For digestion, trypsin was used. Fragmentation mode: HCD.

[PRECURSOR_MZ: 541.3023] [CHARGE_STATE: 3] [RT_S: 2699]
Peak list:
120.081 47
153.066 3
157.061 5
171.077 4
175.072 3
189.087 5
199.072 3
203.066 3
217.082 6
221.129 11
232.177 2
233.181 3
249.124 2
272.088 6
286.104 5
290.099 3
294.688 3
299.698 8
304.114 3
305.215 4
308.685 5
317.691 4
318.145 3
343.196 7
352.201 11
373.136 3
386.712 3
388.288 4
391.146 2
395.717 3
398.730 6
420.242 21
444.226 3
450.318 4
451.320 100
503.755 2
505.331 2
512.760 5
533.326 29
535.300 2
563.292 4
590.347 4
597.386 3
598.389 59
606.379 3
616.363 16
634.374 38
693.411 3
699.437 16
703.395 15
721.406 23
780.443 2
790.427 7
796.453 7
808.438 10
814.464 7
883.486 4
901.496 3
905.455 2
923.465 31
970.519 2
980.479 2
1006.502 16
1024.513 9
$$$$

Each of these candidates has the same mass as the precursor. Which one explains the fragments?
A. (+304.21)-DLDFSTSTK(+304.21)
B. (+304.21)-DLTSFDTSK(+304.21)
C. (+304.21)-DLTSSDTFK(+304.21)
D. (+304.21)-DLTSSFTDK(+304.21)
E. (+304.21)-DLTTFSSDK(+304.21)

The answer is C.

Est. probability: 0.99
Assigned peaks:
  120.081 immonium F
  157.061 internal SS-H2O
  171.077 internal TS-H2O
  175.072 internal SS
  189.087 internal TS
  199.072 internal DT-H2O
  203.066 internal SD
  217.082 internal DT
  221.129 internal TF-CO
  249.124 internal TF
  272.088 internal SSD-H2O
  286.104 internal SDT-H2O
  290.099 internal SSD
  299.698 y2 2+
  304.114 internal SDT
  305.215 cleaved tag
  391.146 internal TSSD
  398.730 y4-H2O 2+
  420.242 b1
  451.320 y1
  505.331 a2
  533.326 b2
  535.300 p-H2O 3+
  598.389 y2
  606.379 a3
  616.363 b3-H2O
  634.374 b3
  693.411 a4
  699.437 y3
  703.395 b4-H2O
  721.406 b4
  780.443 a5
  790.427 b5-H2O
  796.453 y4-H2O
  808.438 b5
  814.464 y4
  883.486 y5-H2O
  901.496 y5
  905.455 b6-H2O
  923.465 b6
  970.519 y6-H2O
  1006.502 b7-H2O
  1024.513 b7